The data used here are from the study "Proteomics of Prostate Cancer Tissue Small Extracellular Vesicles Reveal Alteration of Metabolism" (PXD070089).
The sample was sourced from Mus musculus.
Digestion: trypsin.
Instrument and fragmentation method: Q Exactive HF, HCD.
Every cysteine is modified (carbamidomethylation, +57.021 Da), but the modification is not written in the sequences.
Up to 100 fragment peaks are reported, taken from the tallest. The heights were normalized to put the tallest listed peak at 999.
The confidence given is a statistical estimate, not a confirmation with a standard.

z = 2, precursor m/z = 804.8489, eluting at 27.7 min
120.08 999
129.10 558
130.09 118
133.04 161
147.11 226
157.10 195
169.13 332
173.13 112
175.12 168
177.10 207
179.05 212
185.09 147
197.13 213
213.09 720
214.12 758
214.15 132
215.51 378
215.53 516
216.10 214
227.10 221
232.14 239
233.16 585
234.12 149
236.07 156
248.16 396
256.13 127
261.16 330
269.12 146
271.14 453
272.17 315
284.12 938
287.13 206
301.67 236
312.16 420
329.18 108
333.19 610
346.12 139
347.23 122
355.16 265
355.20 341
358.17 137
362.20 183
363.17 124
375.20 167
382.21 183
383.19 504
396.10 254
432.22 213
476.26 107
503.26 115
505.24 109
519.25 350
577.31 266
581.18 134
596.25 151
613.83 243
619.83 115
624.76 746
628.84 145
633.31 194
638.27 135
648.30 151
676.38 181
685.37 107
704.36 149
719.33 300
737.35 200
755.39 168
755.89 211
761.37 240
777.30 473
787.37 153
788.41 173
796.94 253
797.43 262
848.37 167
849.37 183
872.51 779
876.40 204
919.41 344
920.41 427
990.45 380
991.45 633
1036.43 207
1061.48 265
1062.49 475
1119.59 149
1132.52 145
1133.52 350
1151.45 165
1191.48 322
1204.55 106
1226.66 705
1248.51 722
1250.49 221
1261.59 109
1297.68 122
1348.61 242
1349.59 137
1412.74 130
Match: no peptide assigned
Observed mass: 1607.683 Da